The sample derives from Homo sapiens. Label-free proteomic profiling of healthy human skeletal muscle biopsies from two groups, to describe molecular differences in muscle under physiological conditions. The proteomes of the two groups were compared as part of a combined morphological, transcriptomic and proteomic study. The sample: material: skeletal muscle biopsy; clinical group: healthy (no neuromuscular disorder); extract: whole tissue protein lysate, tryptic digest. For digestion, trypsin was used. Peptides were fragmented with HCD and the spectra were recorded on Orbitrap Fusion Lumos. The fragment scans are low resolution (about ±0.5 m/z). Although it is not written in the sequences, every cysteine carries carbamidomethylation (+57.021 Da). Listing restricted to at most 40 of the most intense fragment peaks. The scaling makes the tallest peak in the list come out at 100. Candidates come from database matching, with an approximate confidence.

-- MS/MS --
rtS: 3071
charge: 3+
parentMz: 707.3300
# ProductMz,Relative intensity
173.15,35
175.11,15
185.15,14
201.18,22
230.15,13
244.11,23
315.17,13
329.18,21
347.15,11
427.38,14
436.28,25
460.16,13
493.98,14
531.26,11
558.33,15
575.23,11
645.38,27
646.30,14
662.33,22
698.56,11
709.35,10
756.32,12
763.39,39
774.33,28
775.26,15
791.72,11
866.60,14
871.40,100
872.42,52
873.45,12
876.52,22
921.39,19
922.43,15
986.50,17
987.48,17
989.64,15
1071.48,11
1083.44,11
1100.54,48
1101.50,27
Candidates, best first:
* TVQMAENFVNDPENEINR | 99%
Modifications: none | Monoisotopic mass: 2118.9640 Da | Precursor mass error: +2.0 ppm | Backbone bonds with an ion: 9 of 17 | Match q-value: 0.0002 | From protein: Xin actin-binding repeat-containing protein 2 (XIRP2, A4UGR9) | Residues: 3143-3160 | Species: Homo sapiens | Measured neutral mass: 2118.968 Da
Peak annotations: 175.11 = y1; 645.38 = y5; 871.40 = y7; 436.28 = y7^2; 986.50 = y8; 493.98 = y8^2; 1100.54 = y9; 201.18 = b2; 329.18 = b3; 460.16 = b4; 921.39 = b8; 1083.44 = y9-17; 173.15 = a2; 531.26 = y4 or b5; 756.32 = b7-18 or y6-18; 774.33 = y6 or b7; 646.30 = y5+i; 872.42 = y7+i; 1101.50 = y9+i